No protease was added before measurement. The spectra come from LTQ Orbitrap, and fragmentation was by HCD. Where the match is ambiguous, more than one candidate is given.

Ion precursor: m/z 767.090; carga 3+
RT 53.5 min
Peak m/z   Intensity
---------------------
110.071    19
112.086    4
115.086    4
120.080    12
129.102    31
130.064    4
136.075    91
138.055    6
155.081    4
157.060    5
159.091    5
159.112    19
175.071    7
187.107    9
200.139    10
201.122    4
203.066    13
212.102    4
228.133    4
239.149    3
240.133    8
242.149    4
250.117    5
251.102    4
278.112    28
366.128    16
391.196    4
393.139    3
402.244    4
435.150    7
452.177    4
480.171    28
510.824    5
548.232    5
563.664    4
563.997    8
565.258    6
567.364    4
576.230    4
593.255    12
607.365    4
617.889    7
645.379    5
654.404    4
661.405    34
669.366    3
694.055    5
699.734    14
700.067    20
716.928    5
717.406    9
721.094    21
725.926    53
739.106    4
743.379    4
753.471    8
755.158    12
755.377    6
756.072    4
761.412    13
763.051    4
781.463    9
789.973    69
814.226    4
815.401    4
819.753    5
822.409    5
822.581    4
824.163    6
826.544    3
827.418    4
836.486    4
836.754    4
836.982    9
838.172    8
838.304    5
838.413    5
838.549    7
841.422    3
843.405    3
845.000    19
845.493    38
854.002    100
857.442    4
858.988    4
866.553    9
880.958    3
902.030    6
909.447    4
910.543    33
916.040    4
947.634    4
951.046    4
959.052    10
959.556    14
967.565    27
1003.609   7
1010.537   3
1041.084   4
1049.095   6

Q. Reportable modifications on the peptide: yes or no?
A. No.

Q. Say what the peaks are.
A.
402.244 → y4
510.824 → y9^2+
567.364 → y10^2+ +L
617.889 → y11^2+ +T
661.405 → y12^2+ +S
725.926 → y13^2+ +E
789.973 → y14^2+ +K
854.002 → y15^2+ +Q
910.543 → y16^2+ +I
967.565 → y17^2+ +N
645.379 → y17^3+
1049.095 → y18^2+ +Y
699.734 → y18^3+
203.066 → b2 +SD
366.128 → b3 +Y
480.171 → b4 +N
593.255 → b5 +I
654.404 → y6-NH3
753.471 → y7-NH3
866.553 → y8-NH3
1003.609 → y9-NH3
717.406 → y13-NH3^2+
781.463 → y14-NH3^2+
845.000 → y15-H2O^2+
845.493 → y15-NH3^2+
902.030 → y16-NH3^2+
959.052 → y17-NH3^2+
576.230 → b5-NH3
175.071 → a2
452.177 → a4
565.258 → a5
761.412 → prec-NH3^3+
200.139 → internal NI-CO
228.133 → internal NI
242.149 → internal IQ
250.117 → internal YN-CO
278.112 → internal YN
391.196 → internal YNI
393.139 → internal DYN
110.071 → imm. H
112.086 → imm. R-NH3
136.075 → imm. Y
700.067 → y18^3+ isotope
959.556 → y17-NH3^2+ isotope

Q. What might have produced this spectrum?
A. SDYNIQKESTLHLVLRLRGG
Conf.: 99%